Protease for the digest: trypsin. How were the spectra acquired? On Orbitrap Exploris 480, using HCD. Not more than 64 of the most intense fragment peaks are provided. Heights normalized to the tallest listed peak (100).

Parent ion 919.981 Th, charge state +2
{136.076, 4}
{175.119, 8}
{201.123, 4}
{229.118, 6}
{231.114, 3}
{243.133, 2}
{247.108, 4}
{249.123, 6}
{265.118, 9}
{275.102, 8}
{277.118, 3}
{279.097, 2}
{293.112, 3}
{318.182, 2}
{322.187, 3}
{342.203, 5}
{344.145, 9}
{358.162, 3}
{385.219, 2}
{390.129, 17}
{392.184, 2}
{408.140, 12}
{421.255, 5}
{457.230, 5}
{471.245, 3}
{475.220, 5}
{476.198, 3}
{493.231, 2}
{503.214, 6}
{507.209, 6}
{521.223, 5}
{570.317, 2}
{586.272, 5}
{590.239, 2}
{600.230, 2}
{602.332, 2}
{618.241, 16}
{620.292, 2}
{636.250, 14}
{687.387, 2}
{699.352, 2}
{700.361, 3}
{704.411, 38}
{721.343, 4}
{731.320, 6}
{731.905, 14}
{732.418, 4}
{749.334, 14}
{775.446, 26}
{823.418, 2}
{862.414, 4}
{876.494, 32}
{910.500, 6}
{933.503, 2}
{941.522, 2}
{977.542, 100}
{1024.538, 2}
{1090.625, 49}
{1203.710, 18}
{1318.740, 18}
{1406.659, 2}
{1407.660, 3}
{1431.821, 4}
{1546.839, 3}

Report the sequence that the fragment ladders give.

Taking the precursor at m/z 919.981 with its charge of 2+, we get a neutral mass of 1837.947 Da.

The y series goes from the C-terminus, and its starting value is water plus a proton (19.018):
y1 175.119: +156.101 = R
y2 322.187: +147.068 = F
y3 421.255: +99.068 = V
y(n) 704.411: +283.156 = an open gap
y(n) 775.446: +71.035 = A
y(n) 876.494: +101.048 = T
y(n) 977.542: +101.048 = T
y(n) 1090.625: +113.083 = L/I
y(n) 1203.710: +113.085 = L/I
y(n) 1318.740: +115.030 = D
y(n) 1431.821: +113.081 = L/I
y(n) 1546.839: +115.018 = D
The whole peptide (MH+) lies 292.12 above the last y ion, matching maybe E + Y; order not shown

The b ions, taken from the N-terminus, build up from a proton (1.007):
b2 293.112: +292.105 = maybe E + Y; order not shown
b3 408.140: +115.028 = D
b4 521.223: +113.083 = L/I
b5 636.250: +115.027 = D
b6 749.334: +113.084 = L/I
b7 862.414: +113.080 = L/I

Putting the steps together: [gap 292.105]DLDLLTTA[gap 283.156]VFR. This is not a full sequence. L stands for leucine or isoleucine, which have the same mass.

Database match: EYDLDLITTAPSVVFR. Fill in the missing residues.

292.105 = EY (calculated 292.106)
283.156 = PSV (calculated 283.153)
The peptide's calculated mass is 1837.946 Da.

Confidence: very strong, 99%
Peak identities: y1+ at 175.119, y2+ at 322.187, y3+ at 421.255, y6+ at 704.411, y7+ at 775.446, y8+ at 876.494, y9+ at 977.542, y10+ at 1090.625, y11+ at 1203.710, y12+ at 1318.740, y13+ at 1431.821, y14+ at 1546.839, b2+ at 293.112, b3+ at 408.140, b4+ at 521.223, b5+ at 636.250, b6+ at 749.334, b7+ at 862.414, y6-NH3+ at 687.387, b2-H2O+ at 275.102, b3-H2O+ at 390.129, b4-H2O+ at 503.214, b5-H2O+ at 618.241, b6-H2O+ at 731.320, a2+ at 265.118, a4+ at 493.231, a6+ at 721.343, internal DL-CO at 201.123, internal DL at 229.118, internal YD at 279.097, internal LDL at 342.203, internal DLD at 344.145, internal YDL at 392.184, internal DLDL at 457.230, internal YDLD at 507.209, immonium Y at 136.076
Further peaks fit a co-eluting peptide: EFFGSSQLSQFMDQTNPLSEVTHK [z=3] - b2+ at 277.118, y3+ at 385.219, y6+ at 700.361, y8+ at 910.500, y9+ at 1024.538